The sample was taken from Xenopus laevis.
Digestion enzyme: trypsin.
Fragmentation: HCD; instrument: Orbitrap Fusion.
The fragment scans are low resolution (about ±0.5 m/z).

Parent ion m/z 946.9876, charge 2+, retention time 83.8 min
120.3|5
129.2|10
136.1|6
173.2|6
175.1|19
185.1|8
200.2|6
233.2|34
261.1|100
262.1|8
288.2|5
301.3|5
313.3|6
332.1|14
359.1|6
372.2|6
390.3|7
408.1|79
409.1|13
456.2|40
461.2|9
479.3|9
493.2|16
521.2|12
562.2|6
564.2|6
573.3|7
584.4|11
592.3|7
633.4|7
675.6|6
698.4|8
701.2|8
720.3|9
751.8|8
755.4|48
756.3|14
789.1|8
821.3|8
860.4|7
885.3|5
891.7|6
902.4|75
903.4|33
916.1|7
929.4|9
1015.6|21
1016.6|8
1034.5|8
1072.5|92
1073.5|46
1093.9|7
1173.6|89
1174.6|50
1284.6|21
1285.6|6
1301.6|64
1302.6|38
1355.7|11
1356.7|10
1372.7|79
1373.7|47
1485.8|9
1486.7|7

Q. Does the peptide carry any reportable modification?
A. No.

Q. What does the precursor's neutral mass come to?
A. In daltons, 1891.961, from (m/z − 1.00728) × 2.

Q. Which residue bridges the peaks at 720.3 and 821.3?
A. Taking the difference yields 101.0, in agreement with threonine (T), residue mass 101.0.

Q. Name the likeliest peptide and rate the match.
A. {"MEFIAQTGIFGNQPALR": 0.99}

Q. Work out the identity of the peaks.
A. {"y1+": 175.1, "a2+": 233.2, "b2+": 261.1, "y2+": 288.2, "y3+": 359.1, "b3+": 408.1, "b3+ isotope": 409.1, "y4+": 456.2, "a4+": 493.2, "b4+": 521.2, "a5+": 564.2, "y5+": 584.4, "b5+": 592.3, "y6+": 698.4, "b6+": 720.3, "y7+": 755.4, "y7+ isotope": 756.3, "b7+": 821.3, "b8-H2O+": 860.4, "y8+": 902.4, "y8+ isotope": 903.4, "y9+": 1015.6, "y9+ isotope": 1016.6, "y10+": 1072.5, "y10+ isotope": 1073.5, "y11+": 1173.6, "y11+ isotope": 1174.6, "y12-NH3+": 1284.6, "y12-NH3+ isotope": 1285.6, "y12+": 1301.6, "y12+ isotope": 1302.6, "y13-NH3+": 1355.7, "y13-NH3+ isotope": 1356.7, "y13+": 1372.7, "y13+ isotope": 1373.7, "y14+": 1485.8, "y14+ isotope": 1486.7}

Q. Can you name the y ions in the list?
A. y1, y2, y3, y4, y5, y6, y7, y8, y9, y10, y11, y12, y13 and y14.

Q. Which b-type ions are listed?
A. b2, b3, b4, b5, b6 and b7.